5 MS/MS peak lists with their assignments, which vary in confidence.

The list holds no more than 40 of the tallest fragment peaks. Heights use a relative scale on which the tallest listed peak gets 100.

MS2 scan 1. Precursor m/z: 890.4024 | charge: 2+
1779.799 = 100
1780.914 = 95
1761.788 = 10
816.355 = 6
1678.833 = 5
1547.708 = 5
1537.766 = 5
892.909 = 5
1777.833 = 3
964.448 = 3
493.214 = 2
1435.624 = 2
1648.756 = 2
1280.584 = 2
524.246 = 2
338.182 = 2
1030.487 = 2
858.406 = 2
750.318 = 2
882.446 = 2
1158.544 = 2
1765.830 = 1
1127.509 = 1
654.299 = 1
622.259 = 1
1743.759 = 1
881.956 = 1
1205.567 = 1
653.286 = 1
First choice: MTIM[+15.9949]EQK[+86.0368]YEGEYR
Confidence: weak, 40%
Annotated peaks:
| m/z | ion |
|---|---|
| 338.182 | y2 |
| 493.214 | b4 |
| 524.246 | y4 |
| 622.259 | b5 |
| 653.286 | y5 |
| 750.318 | b6 |
| 816.355 | y6 |
| 858.406 | precursor-CH4SO²⁺ |
| 964.448 | b7 |
| 1030.487 | y7 |
| 1127.509 | b8 |
| 1158.544 | y8 |
| 1547.708 | y11 |
| 1648.756 | y12 |
| 1779.799 | precursor |

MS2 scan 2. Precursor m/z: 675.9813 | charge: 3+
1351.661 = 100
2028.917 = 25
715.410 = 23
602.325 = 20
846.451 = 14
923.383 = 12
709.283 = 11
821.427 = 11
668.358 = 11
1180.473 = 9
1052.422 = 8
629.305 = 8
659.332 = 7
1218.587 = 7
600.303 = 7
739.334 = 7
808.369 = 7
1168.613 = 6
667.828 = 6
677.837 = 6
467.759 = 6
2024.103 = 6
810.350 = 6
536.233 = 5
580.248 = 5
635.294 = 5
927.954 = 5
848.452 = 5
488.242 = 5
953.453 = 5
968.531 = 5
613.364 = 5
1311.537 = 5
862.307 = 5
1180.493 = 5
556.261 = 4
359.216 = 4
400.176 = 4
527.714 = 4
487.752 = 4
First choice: M[+15.9949]SMK[+86.0368]EVDEQMLNVQNK
Confidence: weak, 50%
Lower-ranked matches: MSM[+15.9949]K[+86.0368]EVDEQMLNVQNK - very weak, 35%
Positional isomers that this scan does not fully resolve.
Annotated peaks (first sequence):
| m/z | ion |
|---|---|
| 487.752 | y8²⁺ |
| 580.248 | b4 |
| 602.325 | y5 |
| 659.332 | y11²⁺ |
| 709.283 | b5 |
| 715.410 | y6 |
| 808.369 | b6 |
| 810.350 | b13-H2O²⁺ |
| 846.451 | y7 |
| 923.383 | b7 |
| 1052.422 | b8 |
| 1180.493 | b9 |
| 1218.587 | y10 |
| 1311.537 | b10 |

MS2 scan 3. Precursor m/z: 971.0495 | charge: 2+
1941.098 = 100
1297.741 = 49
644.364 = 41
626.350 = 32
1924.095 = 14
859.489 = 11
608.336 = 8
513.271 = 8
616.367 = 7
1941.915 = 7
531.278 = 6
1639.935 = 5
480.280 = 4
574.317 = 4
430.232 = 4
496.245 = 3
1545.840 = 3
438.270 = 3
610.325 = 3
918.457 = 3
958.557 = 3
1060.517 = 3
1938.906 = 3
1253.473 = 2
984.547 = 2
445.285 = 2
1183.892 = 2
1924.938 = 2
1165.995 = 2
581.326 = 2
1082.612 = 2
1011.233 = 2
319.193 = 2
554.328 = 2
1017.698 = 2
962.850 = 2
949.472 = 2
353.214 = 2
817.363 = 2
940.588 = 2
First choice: STLQTLPEIVAK[+86.0368]EAQVK
Confidence: strong, 85%
Lower-ranked matches: STLQTLPEIVAKEAQVK[+86.0368] - very weak, 5%
Positional isomers that this scan does not fully resolve.
PTMs: hydroxyisobutyrylation on K12 | Formula: C86H149N21O29 | Taxon: Mus musculus | Residues the ladder does not order: S1-L3, P7-I9, A11-K12, A14-K17
Annotated peaks (first sequence):
| m/z | ion |
|---|---|
| 430.232 | b4 |
| 445.285 | y4 |
| 513.271 | b5-H2O |
| 531.278 | b5 |
| 574.317 | y5 |
| 616.367 | a6 |
| 626.350 | b6-H2O |
| 644.364 | b6 |
| 859.489 | y7 |
| 958.557 | y8 |
| 1082.612 | b10 |
| 1297.741 | y11 |
| 1639.935 | y14 |
| 1941.098 | precursor |

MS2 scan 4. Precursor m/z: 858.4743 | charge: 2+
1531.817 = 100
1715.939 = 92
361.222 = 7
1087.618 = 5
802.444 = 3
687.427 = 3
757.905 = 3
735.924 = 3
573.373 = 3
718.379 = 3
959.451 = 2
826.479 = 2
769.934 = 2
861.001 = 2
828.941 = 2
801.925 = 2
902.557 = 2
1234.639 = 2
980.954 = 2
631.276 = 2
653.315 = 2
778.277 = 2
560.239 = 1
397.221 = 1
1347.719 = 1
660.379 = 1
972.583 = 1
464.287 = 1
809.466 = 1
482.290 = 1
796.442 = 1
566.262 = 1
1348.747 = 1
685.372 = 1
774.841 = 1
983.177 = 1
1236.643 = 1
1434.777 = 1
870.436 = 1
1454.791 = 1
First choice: LAPSLM[+15.9949]DAK[+86.0368]NLVVSR
Confidence: strong, 90%
PTMs: oxidation on M6 and hydroxyisobutyrylation on K9 | Formula: C74H130N20O24S | Taxon: Mus musculus | Residues the ladder does not order: A8-K9, L11-V12, S14-R15
Annotated peaks:
| m/z | ion |
|---|---|
| 361.222 | y3 |
| 464.287 | b5-H2O |
| 482.290 | b5 |
| 560.239 | int(PSLM[+15.9949]D) |
| 573.373 | y5 |
| 631.276 | int(PSLM[+15.9949]DA) |
| 687.427 | y6 |
| 757.905 | y13-NH3²⁺ |
| 769.934 | y14-CH4SO²⁺ |
| 801.925 | y14²⁺ |
| 972.583 | y8 |
| 1087.618 | y9 |
| 1234.639 | y10 |
| 1347.719 | y11 |
| 1434.777 | y12 |
| 1454.791 | b13 |
| 1531.817 | y13 |
| 1715.939 | precursor |

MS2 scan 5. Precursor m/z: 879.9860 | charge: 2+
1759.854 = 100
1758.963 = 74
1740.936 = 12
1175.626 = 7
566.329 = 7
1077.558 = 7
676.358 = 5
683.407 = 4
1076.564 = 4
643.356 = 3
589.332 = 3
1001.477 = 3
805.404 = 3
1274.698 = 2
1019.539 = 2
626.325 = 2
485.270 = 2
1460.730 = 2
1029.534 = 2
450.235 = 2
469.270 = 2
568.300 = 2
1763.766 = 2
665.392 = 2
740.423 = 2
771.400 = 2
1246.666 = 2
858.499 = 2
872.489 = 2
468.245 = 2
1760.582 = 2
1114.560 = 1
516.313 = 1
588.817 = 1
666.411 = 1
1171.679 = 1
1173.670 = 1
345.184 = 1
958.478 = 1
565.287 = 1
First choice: VGNLTVVGK[+86.0368]ESDSVLR
Confidence: weak, 40%
Annotated peaks:
| m/z | ion |
|---|---|
| 468.245 | b5-NH3 |
| 469.270 | b9-NH3²⁺ |
| 485.270 | b5 |
| 566.329 | b6-H2O |
| 589.332 | y5 |
| 665.392 | b7-H2O |
| 676.358 | y6 |
| 683.407 | b7 |
| 740.423 | b8 |
| 805.404 | y7 |
| 1019.539 | y8 |
| 1076.564 | y9 |
| 1175.626 | y10 |
| 1274.698 | y11 |
| 1758.963 | precursor |

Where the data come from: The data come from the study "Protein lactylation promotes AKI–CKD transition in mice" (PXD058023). Organism(s): Mus musculus. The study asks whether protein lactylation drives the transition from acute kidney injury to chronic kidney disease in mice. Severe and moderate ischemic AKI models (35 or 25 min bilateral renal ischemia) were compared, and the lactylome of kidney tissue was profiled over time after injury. Enzyme: trypsin. Run on timsTOF Pro. The software merged each recognised isotope cluster into one peak at charge 1.